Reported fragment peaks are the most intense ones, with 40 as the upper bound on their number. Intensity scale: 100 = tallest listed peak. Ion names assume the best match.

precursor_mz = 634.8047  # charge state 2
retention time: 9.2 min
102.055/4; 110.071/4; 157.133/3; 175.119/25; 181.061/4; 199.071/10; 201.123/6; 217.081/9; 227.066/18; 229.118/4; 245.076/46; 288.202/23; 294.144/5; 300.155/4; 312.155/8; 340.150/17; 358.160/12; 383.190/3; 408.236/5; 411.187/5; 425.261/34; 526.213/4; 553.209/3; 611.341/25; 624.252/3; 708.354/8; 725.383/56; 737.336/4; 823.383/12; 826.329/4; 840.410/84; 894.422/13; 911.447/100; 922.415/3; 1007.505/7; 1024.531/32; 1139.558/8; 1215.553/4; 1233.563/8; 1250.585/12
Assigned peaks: y1 = 175.119, y2 = 288.202, y3 = 425.261, y4 = 611.341, y5 = 725.383, y6 = 840.410, y7 = 911.447, y8 = 1024.531, y9 = 1139.558, b2 = 245.076, b3 = 358.160, y3-NH3 = 408.236, y5-NH3 = 708.354, y6-NH3 = 823.383, y7-NH3 = 894.422, y8-NH3 = 1007.505, b2-H2O = 227.066, b3-H2O = 340.150, b4-H2O = 411.187, b5-H2O = 526.213, b7-H2O = 826.329, a1 = 102.055, a2 = 217.081, int DL-CO = 201.123, int DL = 229.118, int DLA = 300.155, imm. H = 110.071
Potential peptides:
1. EDLADNWHIR	99%
Modifications: none; Elemental formula: C55H81N17O18; Monoisotopic mass: 1267.5945 Da; Precursor error: +0.2 ppm; Bonds covered: 9 of 9; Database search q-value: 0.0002

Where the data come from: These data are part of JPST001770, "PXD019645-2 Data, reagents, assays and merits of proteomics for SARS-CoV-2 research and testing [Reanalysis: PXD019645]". Enzyme used for proteolysis: trypsin. Tandem mass spectra were obtained on Orbitrap Fusion Lumos.